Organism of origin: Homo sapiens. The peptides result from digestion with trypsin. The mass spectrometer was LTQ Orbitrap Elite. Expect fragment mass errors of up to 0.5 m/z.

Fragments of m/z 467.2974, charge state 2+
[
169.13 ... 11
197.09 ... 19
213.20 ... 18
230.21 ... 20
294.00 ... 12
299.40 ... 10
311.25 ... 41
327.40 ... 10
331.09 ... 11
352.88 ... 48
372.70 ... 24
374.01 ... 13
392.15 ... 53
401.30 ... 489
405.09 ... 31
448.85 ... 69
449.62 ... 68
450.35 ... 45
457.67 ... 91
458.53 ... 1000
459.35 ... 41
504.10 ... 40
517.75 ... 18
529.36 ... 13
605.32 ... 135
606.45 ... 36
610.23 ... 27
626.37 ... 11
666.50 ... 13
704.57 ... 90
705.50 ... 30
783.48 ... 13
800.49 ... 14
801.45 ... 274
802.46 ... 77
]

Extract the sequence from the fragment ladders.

Given a precursor m/z of 467.2974 and a charge of 2+, the neutral mass equals 932.580 Da.

With water plus a proton (19.018) as the starting point, the y ladder from the C-terminus reads:
y 405.09: +386.07 = a gap, left open
y 504.10: +99.01 = V
y 605.32: +101.22 = T
y 704.57: +99.25 = V
y 801.45: +96.88 = P
From the last y ion up to MH+: 132.14 = a gap, left open

Together the steps give (132.14 Da)PVTV(386.07 Da), with each open stretch written as its mass.

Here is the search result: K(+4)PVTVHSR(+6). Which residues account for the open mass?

The gap of 132.14 is K(+4), calculated 132.120.
The gap of 386.07 is HSR(+6), calculated 386.212.
Calculated mass 932.580 Da; observed 932.580 Da.

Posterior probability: 0.99
Identified fragments:
| m/z | ion |
|---|---|
| 311.25 | b3-H2O |
| 352.88 | y6++ |
| 401.30 | y7++ |
| 405.09 | y3 |
| 458.53 | precursor-H2O++ |
| 504.10 | y4 |
| 605.32 | y5 |
| 606.45 | y5 13C |
| 704.57 | y6 |
| 705.50 | y6 13C |
| 801.45 | y7 |
| 802.46 | y7 13C |